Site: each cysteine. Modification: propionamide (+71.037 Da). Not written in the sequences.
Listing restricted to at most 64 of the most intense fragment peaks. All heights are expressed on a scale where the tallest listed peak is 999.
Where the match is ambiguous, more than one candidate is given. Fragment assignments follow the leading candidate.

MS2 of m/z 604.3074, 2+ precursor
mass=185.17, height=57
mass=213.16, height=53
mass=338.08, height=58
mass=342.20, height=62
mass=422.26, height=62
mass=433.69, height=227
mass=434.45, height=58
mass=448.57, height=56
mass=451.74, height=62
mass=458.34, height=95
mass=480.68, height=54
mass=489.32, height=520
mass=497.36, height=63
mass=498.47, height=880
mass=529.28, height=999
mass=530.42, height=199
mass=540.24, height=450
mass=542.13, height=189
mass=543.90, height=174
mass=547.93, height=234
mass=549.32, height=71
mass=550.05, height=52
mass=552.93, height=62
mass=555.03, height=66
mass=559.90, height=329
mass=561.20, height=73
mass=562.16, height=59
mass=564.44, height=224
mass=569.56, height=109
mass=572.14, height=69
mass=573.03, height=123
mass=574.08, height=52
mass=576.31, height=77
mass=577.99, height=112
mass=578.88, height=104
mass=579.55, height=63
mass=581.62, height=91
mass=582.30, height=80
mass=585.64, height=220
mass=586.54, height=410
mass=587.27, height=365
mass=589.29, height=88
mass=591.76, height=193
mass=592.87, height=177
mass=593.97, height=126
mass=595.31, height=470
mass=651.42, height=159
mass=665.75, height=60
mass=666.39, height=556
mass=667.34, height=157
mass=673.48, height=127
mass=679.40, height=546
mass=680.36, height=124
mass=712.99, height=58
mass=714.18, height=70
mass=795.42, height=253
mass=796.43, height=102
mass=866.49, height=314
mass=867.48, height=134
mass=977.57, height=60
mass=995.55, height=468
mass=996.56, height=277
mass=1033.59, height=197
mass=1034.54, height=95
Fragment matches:
ion	m/z
y5	529.28
y6 +H	666.39
y7 +E	795.42
y8 +A	866.49
y8²⁺	433.69
y9 +E	995.55
y9²⁺	498.47
y10²⁺ +V	547.93
b2 +LV	213.16
b3 +E	342.20
b6 +AEH	679.40
b10	1033.59
y9-H2O	977.57
a2	185.17
a6	651.42
precursor-H2O²⁺	595.31
y5 iso1	530.42
y6 iso1	667.34
b6 iso1	680.36
y7 iso1	796.43
y8 iso1	867.48
y9 iso1	996.56
b10 iso1	1034.54
Potential peptides:
1. LVEAEHPAADR, high
Modifications: none
Calculated mass: 1206.5993 Da
Intensity explained: 54%
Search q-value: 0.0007

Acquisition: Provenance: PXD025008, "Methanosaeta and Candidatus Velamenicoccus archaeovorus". Conditions of this sample: run type: fraction series; organism: Methanosaeta and Candidatus Velamenicoccus archaeovorus (enrichment culture); material: cells; medium: methanogenic medium with limonene as carbon source; extract: 10 000 S pellet (10kS cells); fraction: gel slice 02. For digestion, trypsin was used. Mass spectrometer LTQ Orbitrap Velos, fragmentation CID. MS2 resolution: low (0.5 m/z tolerance).